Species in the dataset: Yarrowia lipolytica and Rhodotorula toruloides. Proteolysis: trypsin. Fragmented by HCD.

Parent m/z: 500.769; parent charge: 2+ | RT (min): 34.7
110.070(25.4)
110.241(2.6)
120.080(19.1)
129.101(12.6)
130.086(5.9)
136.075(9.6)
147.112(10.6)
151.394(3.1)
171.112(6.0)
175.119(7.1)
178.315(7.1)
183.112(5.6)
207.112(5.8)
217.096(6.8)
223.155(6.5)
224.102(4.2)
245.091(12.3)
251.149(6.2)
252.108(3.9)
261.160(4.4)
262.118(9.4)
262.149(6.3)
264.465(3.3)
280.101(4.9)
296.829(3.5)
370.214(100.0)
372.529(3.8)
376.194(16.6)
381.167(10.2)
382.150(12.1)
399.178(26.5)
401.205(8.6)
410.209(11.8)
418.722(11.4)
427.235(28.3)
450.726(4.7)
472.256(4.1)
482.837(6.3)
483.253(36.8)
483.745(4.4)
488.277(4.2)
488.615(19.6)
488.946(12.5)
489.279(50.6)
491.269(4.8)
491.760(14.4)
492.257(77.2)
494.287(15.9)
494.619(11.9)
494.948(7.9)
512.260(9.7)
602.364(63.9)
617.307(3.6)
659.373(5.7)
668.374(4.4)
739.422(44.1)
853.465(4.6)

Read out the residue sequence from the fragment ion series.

The precursor appears at m/z 500.769 with charge 2+; its neutral mass is 999.523 Da.

Start at 19.018 (water plus a proton) and follow the y series from the C-terminus:
y1 175.119: +156.101 = R
y2 262.149: +87.030 = S
y3 376.194: +114.045 = N
y4 489.279: +113.085 = L/I
y5 602.364: +113.085 = L/I
y6 739.422: +137.058 = H
y7 853.465: +114.043 = N
The last y ion falls 147.07 short of MH+, which corresponds to F

b series, read from the N-terminus, beginning at a proton (1.007):
b2 262.118: +261.111 = a gap that may be F + N (this step gives no order)
b3 399.178: +137.060 = H
b4 512.260: +113.082 = L/I

The peptide comes out as FNHLLNSR, calculated mass 999.525 Da. The steps do not tell L from I, so the letters chosen there are not shown by the ladders.

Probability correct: 99%
Matched peaks: 370.21 = y_6^2, 492.26 = precursor-NH3^2, 602.36 = y_5, 489.28 = y_4, 739.42 = y_6, 427.24 = y_7^2, 399.18 = b_3, 110.07 = immonium H, 120.08 = immonium F, 376.19 = y_3, 491.76 = precursor-H2O^2, 245.09 = b_2-NH3, 382.15 = b_3-NH3, 418.72 = y_7-NH3^2, 381.17 = b_3-H2O, 512.26 = b_4, 262.12 = b_2, 175.12 = y_1, 223.16 = internal-HL-CO, 262.15 = y_2, 251.15 = internal-HL, 853.47 = y_7, 472.26 = y_4-NH3, 252.11 = internal-NH